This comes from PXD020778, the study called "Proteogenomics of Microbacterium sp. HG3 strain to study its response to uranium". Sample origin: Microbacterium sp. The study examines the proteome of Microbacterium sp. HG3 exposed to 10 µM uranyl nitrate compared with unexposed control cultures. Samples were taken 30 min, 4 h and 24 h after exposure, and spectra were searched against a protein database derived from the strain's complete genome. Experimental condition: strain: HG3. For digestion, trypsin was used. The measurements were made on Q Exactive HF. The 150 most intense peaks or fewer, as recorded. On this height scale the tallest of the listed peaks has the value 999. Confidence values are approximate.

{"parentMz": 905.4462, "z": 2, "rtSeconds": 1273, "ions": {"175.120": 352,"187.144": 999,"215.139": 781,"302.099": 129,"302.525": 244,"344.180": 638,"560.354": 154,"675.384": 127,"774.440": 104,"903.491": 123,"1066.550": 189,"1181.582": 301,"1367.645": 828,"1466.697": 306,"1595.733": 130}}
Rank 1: TLEVGEDYEVDEKKR [almost certain]
Mods: none; Mass error: -0.8 ppm; Matched intensity: 95%; Residues the ladder does not order: T1-L2, G5-E6, E12-K14
Annotation: 175.120: y1; 187.144: a2; 215.139: b2; 302.099: internal-GED; 344.180: b3; 560.354: y4; 675.384: y5; 774.440: y6; 903.491: y7; 1066.550: y8; 1181.582: y9; 1367.645: y11; 1466.697: y12; 1595.733: y13